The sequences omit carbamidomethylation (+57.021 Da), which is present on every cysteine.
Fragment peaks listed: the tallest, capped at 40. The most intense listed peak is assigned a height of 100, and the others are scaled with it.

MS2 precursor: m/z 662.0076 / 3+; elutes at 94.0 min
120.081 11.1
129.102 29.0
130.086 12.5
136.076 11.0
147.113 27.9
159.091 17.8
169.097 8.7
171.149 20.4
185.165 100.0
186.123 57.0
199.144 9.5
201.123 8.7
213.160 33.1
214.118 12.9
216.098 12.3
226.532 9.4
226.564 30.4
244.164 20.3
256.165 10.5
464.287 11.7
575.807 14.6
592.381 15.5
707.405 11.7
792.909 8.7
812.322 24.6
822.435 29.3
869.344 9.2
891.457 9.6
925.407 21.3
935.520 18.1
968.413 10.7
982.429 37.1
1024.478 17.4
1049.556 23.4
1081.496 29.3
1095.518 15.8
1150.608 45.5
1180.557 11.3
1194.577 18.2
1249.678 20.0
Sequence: NVWAVEGSLHFWNLSPK
Conf.: 90%
Chemical formula: C94H134N24O24; Error: +0.3 ppm; Explained intensity: 24%; Bonds covered: 5 of 16; Residues the ladder does not order: N1-V2, A4-H10, F11-S15
Labelled peaks: y1 at 147.113, y2 at 244.164, y7 at 891.457, y14++ at 792.909, b2 at 214.118, y1-H2O at 129.102, y1-NH3 at 130.086, a2 at 186.123, immonium F at 120.081, immonium W at 159.091

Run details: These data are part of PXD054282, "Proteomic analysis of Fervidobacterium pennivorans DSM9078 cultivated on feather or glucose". Species sampled: Fervidobacterium pennivorans DSM 9078. Sample conditions: strain: DSM 9078; genome: CP003260. Enzymatic digestion was performed using trypsin. Instrument used: Orbitrap Exploris 480.